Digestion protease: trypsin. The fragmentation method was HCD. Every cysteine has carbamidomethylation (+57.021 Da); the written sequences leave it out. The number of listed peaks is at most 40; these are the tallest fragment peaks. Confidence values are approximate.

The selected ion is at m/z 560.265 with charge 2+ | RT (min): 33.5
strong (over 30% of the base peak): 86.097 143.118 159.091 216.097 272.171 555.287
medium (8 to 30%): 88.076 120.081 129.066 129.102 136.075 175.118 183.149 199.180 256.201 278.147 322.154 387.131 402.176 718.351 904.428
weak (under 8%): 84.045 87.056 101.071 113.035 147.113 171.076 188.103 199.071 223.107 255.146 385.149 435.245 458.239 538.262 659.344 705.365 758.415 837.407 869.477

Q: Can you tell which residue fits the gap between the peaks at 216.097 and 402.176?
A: Peak-to-peak difference 186.079; matches tryptophan (W), residue mass 186.079.

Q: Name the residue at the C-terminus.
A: R (arginine).

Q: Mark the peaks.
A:
| m/z | ion |
|---|---|
| 555.287 | y5 |
| 216.097 | b2 |
| 159.091 | imm. W |
| 272.171 | y2 |
| 718.351 | y6 |
| 904.428 | y7 |
| 136.075 | imm. Y |
| 402.176 | b3 |
| 175.118 | y1 |
| 278.147 | y5 2+ |
| 199.071 | b2-NH3 |
| 255.146 | y2-NH3 |
| 385.149 | b3-NH3 |
| 84.045 | imm. E-H2O |
| 87.056 | imm. N |
| 188.103 | a2 |
| 538.262 | y5-NH3 |
| 458.239 | y4 |

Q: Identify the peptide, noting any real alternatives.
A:
1. TNWYPGEPR (almost certain, 99%)

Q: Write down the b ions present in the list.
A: b2 and b3.

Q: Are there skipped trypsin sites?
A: It has none.